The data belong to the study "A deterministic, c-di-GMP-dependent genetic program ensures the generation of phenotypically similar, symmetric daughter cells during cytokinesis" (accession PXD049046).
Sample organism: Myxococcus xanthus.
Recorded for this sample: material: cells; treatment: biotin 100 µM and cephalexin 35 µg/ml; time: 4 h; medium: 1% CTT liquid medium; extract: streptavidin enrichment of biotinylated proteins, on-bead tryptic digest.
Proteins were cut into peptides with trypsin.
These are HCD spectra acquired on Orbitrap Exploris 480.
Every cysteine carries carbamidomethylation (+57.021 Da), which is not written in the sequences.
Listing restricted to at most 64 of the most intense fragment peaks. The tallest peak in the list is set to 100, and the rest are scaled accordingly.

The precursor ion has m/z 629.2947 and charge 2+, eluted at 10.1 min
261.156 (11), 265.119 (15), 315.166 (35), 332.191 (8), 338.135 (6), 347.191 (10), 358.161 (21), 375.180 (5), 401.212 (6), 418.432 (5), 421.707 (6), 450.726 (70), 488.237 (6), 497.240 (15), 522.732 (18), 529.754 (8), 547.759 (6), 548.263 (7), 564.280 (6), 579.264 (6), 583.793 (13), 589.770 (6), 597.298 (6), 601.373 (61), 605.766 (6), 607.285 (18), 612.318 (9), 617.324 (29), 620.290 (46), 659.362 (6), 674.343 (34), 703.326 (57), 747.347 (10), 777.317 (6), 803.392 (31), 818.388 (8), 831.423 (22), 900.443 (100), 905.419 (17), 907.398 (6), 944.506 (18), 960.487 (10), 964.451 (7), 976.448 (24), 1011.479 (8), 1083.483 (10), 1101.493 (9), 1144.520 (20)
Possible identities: {"IDEPEGPSTAGGK": 0.90}
Theoretical neutral mass: 1256.5885 Da
Share of listed intensity explained: 48%
Cleavages seen: 7 of 12
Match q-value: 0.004
Observed mass: 1256.575 Da
Peak assignments: 261.156 -> y3; 332.191 -> y4; 617.324 -> y7; 674.343 -> y8; 803.392 -> y9; 900.443 -> y10; 450.726 -> y10(2+); 1144.520 -> y12; 358.161 -> b3; 315.166 -> y4-NH3; 1011.479 -> y11-H2O; 620.290 -> precursor-H2O(2+)